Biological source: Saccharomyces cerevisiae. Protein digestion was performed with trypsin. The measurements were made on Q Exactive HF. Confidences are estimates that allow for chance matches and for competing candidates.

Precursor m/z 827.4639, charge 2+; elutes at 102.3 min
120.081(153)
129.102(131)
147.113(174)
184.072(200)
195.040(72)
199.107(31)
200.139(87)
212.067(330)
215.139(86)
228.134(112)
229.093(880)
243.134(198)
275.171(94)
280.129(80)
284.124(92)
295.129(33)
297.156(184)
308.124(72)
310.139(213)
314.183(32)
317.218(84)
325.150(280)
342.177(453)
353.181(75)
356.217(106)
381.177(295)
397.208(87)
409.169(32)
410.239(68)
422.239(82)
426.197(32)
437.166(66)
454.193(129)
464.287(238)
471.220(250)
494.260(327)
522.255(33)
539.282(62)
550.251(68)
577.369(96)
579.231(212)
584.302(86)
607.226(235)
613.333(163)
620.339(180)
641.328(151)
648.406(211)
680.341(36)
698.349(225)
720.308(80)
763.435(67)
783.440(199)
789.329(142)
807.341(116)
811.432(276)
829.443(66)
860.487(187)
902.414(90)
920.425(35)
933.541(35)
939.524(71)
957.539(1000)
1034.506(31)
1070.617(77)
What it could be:
  NNIELLPPDALFGIK	0.99
Elemental formula: C77H124N18O22
Monoisotopic mass: 1652.9138 Da
Precursor mass error: -0.3 ppm
Cleavages seen: 12 of 14
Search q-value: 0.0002
Observed mass: 1652.913 Da
Peptide ends: one end was not made by the enzyme
Ions assigned:
957.539: y9
229.093: b2
342.177: b3
212.067: b2-NH3
494.260: int. PPDAL
381.177: int. PPDA
325.150: b3-NH3
471.220: b4
464.287: y4
310.139: int. PPD
648.406: y6
243.134: int. IE
860.487: y8
147.113: y1
120.081: imm. F
641.328: int. PPDALF
129.102: y1-H2O
454.193: b4-NH3
228.134: int. NI
356.217: int. IEL
577.369: y5
284.124: int. PDA
397.208: int. PDAL
200.139: int. NI-CO
215.139: int. IE-CO
584.302: b5
317.218: y3
1070.617: y10
939.524: y9-H2O
763.435: y7
314.183: a3